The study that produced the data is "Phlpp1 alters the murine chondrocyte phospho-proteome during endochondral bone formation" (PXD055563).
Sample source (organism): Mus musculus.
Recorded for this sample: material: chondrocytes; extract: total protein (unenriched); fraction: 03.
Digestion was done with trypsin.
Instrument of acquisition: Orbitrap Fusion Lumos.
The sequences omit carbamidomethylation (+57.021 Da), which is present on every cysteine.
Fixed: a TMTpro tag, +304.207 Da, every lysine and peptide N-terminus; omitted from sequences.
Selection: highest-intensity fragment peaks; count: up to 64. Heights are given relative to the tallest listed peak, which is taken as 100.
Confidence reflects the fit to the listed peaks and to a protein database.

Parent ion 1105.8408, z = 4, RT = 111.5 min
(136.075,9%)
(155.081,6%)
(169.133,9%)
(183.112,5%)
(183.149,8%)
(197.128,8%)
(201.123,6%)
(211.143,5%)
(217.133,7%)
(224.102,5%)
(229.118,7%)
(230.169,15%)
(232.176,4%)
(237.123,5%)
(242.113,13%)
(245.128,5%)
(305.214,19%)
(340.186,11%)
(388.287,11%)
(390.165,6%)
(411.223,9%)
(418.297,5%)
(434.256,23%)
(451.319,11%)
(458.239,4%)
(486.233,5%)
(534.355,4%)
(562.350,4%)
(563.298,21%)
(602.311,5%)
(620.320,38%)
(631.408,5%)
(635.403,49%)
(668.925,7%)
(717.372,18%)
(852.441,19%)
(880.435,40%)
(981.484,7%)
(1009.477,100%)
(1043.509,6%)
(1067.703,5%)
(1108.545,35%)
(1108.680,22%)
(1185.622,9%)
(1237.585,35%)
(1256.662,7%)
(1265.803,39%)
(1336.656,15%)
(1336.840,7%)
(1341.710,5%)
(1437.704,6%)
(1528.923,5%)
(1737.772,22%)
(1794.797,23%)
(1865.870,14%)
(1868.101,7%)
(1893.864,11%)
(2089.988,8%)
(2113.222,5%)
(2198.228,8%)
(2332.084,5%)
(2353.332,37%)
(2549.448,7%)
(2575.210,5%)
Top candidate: EEGPYEVEVTYDGVPVPGSPFPLEAVAPTKPSK + a sodium ion in place of a proton (+21.982 Da) (site open)
How sure: 90%
Other possibilities: nothing close
From protein: Filamin-A (Flna, Q8BTM8) | Observed mass: 4419.334 Da
Peak labels: 451.319 y(1); 635.403 y(3); 1067.703 y(4); 534.355 y(4)^2; 1265.803 y(6); 1336.840 y(7); 668.925 y(7)^2; 434.256 b(1); 563.298 b(2); 620.320 b(3); 717.372 b(4); 880.435 b(5); 1009.477 b(6); 1108.545 b(7); 1237.585 b(8); 1336.656 b(9); 1437.704 b(10); 1737.772 b(12); 1794.797 b(13); 1893.864 b(14); 2089.988 b(16); 2575.210 b(21); 602.311 b(3)-18; 852.441 a(5); 981.484 a(6); 1865.870 a(14); 155.081 internal GP; 169.133 internal VP-28; 183.112 internal VT-18; 183.149 internal PL-28; 197.128 internal VP; 201.123 internal VT; 211.143 internal PL; 217.133 internal PF-28; 224.102 internal PGS-18; 229.118 internal EV; 242.113 internal PGS; 245.128 internal PF; 340.186 internal PLE; 390.165 internal PYE; 411.223 internal PLEA; 486.233 internal PGSPF; 631.408 internal PTK; 136.075 imm. Y; 305.214 cleaved tag